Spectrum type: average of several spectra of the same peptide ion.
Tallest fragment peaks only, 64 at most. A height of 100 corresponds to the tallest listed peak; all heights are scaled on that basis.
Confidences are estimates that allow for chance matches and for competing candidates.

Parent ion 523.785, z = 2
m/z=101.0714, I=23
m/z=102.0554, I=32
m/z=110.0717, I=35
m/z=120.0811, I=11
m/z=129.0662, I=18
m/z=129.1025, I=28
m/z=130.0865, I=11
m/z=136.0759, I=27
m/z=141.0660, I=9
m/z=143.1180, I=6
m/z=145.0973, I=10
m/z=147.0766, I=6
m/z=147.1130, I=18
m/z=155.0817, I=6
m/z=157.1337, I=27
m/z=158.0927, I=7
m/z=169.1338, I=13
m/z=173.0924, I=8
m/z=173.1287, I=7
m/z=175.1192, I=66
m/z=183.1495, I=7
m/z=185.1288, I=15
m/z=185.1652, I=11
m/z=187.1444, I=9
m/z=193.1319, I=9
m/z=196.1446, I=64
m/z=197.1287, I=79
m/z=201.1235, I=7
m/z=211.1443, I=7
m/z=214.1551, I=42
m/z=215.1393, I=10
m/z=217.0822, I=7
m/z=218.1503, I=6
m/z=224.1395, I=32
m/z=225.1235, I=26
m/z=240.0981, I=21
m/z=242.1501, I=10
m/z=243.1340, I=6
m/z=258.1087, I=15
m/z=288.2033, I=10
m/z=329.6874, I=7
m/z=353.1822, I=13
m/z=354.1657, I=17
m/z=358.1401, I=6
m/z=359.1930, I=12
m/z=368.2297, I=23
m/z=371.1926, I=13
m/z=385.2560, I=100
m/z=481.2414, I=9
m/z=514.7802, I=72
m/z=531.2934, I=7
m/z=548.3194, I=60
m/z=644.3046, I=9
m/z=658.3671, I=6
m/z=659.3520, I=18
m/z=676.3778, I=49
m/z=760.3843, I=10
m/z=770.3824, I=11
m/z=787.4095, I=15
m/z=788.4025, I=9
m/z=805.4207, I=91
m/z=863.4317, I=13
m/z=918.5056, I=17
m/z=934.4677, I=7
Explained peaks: y1 +R (175.1192), y2 +L (288.2033), y3 +P (385.2560), y4 +Y (548.3194), y5 +Q (676.3778), y6 +E (805.4207), y7 +L (918.5056), b2 +QL (242.1501), b3 +E (371.1926), y1-NH3 (158.0927), y3-NH3 (368.2297), y4-NH3 (531.2934), y5-NH3 (659.3520), y6-H2O (787.4095), b2-H2O (224.1395), b2-NH3 (225.1235), b3-H2O (353.1822), b3-NH3 (354.1657), b4-H2O (481.2414), b5-H2O (644.3046), a1 (101.0714), a2 (214.1551), precursor-H2O++ (514.7802), int PL-CO (183.1495), int PL (211.1443), int LE-CO (215.1393), int EQ-H2O (240.0981), int LE (243.1340), int EQ (258.1087), E immonium (102.0554), Y immonium (136.0759), y6-H2O iso1 (788.4025)
Assignment: QLEQYPLR
Confidence: 0.99
Could also be: nothing close
Chemical formula: C47H75N13O14
Calculated monoisotopic mass: 1045.5556 Da
Explained intensity: 64%
Bond coverage: 7 of 7
Protein: Multidrug export protein EmrA (emrA, P27303)
Protein positions: 329-336
Residues the ladder does not order: none

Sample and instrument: Sample origin: Escherichia coli. How were the ions fragmented? By HCD.